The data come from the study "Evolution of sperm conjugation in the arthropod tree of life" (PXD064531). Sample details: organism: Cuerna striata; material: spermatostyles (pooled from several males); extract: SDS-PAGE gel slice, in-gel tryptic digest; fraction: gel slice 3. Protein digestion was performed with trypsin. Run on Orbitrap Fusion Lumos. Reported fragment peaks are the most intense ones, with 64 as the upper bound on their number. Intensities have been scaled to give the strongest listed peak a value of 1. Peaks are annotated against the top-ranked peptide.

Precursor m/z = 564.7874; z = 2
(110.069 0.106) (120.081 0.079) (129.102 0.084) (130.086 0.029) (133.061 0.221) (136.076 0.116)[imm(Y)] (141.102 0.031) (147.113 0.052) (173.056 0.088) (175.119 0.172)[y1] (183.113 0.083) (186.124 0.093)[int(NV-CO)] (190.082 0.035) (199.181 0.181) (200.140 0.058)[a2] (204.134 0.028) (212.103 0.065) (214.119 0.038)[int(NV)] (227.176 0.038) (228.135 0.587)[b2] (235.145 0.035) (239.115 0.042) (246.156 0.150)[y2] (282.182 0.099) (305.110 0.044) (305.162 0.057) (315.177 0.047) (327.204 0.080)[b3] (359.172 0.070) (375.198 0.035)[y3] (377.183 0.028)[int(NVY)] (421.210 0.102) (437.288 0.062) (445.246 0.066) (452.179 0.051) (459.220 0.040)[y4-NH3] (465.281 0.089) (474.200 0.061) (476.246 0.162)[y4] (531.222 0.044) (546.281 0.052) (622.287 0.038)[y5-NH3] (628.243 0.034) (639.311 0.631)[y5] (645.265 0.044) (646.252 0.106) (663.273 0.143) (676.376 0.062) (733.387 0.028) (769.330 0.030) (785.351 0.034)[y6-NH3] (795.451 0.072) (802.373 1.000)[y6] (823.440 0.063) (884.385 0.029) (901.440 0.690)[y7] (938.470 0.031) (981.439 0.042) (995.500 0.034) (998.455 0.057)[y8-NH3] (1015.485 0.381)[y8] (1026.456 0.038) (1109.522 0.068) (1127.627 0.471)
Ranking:
  INVYYTEAR 0.99
PTMs: none
Elemental formula: C51H77N13O16
Calculated monoisotopic mass: 1127.5611 Da
Mass error: -0.8 ppm
Matched intensity: 57%
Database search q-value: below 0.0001
Precursor neutral mass: 1127.560 Da
Stretches of unproven order: none